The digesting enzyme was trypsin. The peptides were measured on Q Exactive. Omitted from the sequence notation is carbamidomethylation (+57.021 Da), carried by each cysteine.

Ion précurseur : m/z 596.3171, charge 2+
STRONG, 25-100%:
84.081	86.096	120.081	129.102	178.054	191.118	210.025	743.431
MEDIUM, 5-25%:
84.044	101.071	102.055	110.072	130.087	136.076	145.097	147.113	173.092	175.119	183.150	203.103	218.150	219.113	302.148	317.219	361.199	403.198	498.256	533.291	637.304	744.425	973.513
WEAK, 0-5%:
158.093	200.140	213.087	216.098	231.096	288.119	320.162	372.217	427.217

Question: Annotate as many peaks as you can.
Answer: {"E-H2O immonium": 84.044, "K-NH3 immonium": 84.081, "L/I immonium": 86.096, "E immonium": 102.055, "F immonium": 120.081, "y1-H2O": 129.102, "y1-NH3": 130.087, "y1": 147.113, "a2": 191.118, "internal TE-CO": 203.103, "internal TE-H2O": 213.087, "b2": 219.113, "internal TE": 231.096, "internal SEA": 288.119, "b3-H2O": 302.148, "y3": 317.219, "b3": 320.162, "y7++": 372.217, "internal EPLS": 427.217, "internal PLSEA": 498.256, "y5": 533.291, "y7": 743.431, "y9": 973.513}

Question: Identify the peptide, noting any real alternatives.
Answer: AFTEPLSEAVK
Conf.: 0.98

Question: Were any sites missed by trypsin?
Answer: No.